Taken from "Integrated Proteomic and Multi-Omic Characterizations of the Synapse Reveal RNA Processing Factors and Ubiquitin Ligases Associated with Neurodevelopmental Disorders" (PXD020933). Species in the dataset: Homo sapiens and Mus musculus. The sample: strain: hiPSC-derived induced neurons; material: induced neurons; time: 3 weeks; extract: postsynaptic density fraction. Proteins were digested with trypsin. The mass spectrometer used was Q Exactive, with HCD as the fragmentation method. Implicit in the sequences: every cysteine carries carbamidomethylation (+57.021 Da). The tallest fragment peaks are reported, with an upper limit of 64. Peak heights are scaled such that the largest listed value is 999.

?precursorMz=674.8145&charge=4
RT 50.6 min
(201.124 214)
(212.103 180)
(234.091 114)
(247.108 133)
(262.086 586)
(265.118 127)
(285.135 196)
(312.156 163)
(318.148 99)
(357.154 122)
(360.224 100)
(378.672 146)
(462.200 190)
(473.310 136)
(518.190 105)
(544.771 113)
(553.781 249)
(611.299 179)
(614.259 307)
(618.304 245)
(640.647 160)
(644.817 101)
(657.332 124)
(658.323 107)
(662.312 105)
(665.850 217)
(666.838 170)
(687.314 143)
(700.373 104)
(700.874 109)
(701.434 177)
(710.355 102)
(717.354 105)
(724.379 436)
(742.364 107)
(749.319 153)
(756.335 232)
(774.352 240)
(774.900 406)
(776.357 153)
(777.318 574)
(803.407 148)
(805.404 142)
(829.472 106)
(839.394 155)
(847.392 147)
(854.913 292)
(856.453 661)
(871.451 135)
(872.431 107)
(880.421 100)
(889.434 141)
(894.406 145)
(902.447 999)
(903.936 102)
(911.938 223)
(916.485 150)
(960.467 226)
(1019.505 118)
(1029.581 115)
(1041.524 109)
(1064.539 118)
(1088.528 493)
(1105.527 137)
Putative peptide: HFEEAYPNCTVLEARPCYNVAR
Estimated probability: 0.90
PTMs: only the fixed ones
Precursor error: +0.6 ppm
Share of listed intensity explained: 26%
Cleavages seen: 9 of 21
Peak labels: b2 (285.135), y9²⁺ (553.781), b5 (614.259), y10²⁺ (618.304), y16³⁺ (640.647), y12²⁺ (724.379), y13²⁺ (774.900), b6 (777.318), y14²⁺ (854.913), y15²⁺ (911.938), y16²⁺ (960.467)